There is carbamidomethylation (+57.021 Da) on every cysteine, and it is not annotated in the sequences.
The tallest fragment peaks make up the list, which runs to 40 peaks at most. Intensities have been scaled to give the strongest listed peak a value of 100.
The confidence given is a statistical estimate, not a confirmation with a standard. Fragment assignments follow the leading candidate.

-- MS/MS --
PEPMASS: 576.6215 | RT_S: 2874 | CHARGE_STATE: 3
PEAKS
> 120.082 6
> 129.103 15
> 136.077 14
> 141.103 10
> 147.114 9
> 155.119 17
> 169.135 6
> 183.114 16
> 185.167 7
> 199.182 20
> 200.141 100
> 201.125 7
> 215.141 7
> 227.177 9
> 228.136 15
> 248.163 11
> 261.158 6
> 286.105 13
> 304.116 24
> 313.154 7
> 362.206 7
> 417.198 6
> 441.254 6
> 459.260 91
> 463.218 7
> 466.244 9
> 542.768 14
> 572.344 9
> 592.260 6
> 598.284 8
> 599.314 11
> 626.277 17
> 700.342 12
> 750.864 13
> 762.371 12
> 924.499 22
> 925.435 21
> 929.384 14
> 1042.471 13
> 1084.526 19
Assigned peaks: 129.103 -> y1-H2O | 147.114 -> y1 | 200.141 -> a2 | 215.141 -> int(IT) | 228.136 -> b2 | 248.163 -> y2 | 286.105 -> int(TSD-H2O) | 304.116 -> int(TSD) | 313.154 -> int(PNT) | 362.206 -> y3 | 417.198 -> int(ITSD) | 441.254 -> y4-H2O | 459.260 -> y4 | 542.768 -> y10²⁺ | 572.344 -> y5 | 599.314 -> y11²⁺ | 700.342 -> y13²⁺ | 750.864 -> y14²⁺ | 924.499 -> y9 | 1084.526 -> y10
Proposed sequence: NITSDLCGGTHIPNTK - high
Calculated monoisotopic mass: 1726.8308 Da; Precursor error: +6.8 ppm; Measured neutral mass: 1726.843 Da; Residues whose order the peaks leave open: N1-I2, S4-D5, G8-H11

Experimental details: enzyme=trypsin. Acquired on Orbitrap Fusion Lumos with HCD.